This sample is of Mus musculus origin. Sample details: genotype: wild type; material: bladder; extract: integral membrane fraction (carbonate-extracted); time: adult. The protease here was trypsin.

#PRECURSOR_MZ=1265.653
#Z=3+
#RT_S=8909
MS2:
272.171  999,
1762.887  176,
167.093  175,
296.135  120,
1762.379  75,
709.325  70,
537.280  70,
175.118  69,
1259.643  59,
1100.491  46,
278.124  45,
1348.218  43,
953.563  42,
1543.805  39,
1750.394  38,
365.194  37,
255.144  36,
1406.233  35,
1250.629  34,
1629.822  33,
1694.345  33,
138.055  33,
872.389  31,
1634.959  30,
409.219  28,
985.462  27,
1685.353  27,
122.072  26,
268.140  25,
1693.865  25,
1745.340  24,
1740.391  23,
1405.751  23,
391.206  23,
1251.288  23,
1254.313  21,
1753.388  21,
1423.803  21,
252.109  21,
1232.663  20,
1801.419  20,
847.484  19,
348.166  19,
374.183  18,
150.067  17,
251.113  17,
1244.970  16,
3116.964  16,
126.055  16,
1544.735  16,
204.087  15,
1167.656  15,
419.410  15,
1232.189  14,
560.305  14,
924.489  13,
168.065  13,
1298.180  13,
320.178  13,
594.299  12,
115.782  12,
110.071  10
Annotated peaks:
| m/z | ion |
|---|---|
| 175.118 | y(1) +R |
| 272.171 | y(2) +P |
| 847.484 | y(7) |
| 953.563 | y(17)++ |
| 1167.656 | y(21)++ |
| 1232.189 | y(22)++ +E |
| 1348.218 | y(24)++ +TM |
| 1405.751 | y(25)++ +D |
| 1543.805 | y(27)++ +YI |
| 1629.822 | y(29)++ +GD |
| 1693.865 | y(30)++ +Q |
| 1750.394 | y(31)++ +I |
| 296.135 | b(2) +(cam)-HT |
| 409.219 | b(3) +I |
| 537.280 | b(4) +Q |
| 594.299 | b(5) +G |
| 709.325 | b(6) +D |
| 872.389 | b(7) +Y |
| 985.462 | b(8) +I |
| 1100.491 | b(9) +D |
| 1762.379 | b(31)++ |
| 255.144 | y(2)-NH3 |
| 1685.353 | y(30)-NH3++ |
| 278.124 | b(2)-H2O |
| 391.206 | b(3)-H2O |
| 1753.388 | b(31)-H2O++ |
| 167.093 | a(1) |
| 268.140 | a(2) |
| 1259.643 | precursor-H2O+++ |
| 110.071 | H immonium |
| 1762.887 | b(31)++ 13C |
Candidates:
- (cam)-HTIQGDYIDTMEEIADLVGVRPNILPLVFTDPR (20%)
- H(cam)TIQGDYIDTMEEIADLVGVRPNILPLVFTDPR (20%)
- another sequence or form (60%)
Observed mass: 3793.937 Da